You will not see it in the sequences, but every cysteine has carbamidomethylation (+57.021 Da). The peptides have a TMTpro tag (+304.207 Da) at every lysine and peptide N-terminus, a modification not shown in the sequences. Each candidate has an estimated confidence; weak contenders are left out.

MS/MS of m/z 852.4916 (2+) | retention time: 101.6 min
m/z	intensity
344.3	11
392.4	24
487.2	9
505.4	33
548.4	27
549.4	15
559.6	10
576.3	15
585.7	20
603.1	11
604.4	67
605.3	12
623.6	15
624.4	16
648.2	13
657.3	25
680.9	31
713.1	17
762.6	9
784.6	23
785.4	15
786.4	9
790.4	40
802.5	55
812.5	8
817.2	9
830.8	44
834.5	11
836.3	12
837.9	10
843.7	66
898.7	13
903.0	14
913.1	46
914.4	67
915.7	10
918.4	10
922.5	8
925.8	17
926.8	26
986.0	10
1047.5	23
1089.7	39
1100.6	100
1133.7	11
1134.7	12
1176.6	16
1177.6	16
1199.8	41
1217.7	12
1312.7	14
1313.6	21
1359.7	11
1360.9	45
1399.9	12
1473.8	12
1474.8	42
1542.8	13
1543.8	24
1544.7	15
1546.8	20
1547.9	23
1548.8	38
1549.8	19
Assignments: 1100.6 is y10; 914.4 is y9; 604.4 is b3; 843.7 is precursor-H2O++; 1199.8 is y11; 790.4 is b4; 505.4 is b2; 657.3 is y6; 392.4 is b1; 1047.5 is b7; 576.3 is a3; 1312.7 is y12; 605.3 is b3 M+1; 1399.9 is b11-NH3; 1217.7 is b9; 918.4 is b6; 487.2 is y4 or b2-H2O; 762.6 is a4
Proposed peptide: SLVWGAEAVQALR
Match confidence: 0.99
Mods: only the fixed ones
Calculated mass: 1702.9691 Da
Intensity explained: 39%
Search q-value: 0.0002
Organism: Homo sapiens
Precursor neutral mass: 1702.969 Da
Order taken from the database: G5-A6, A8-V9, Q10-R13

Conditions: Sampled organism(s): Homo sapiens. Sample conditions: material: cultured cells; health: pancreatic ductal adenocarcinoma (KRAS mutant); extract: total peptides (global proteome); multiplexed conditions: SCH772984 1 uM vs vehicle (DMSO), 1 h and 24 h; fraction: 16. Digestion protease: trypsin. For these measurements the instrument was Orbitrap Fusion Lumos and fragmentation was done by CID. MS2 resolution: low (0.5 m/z tolerance).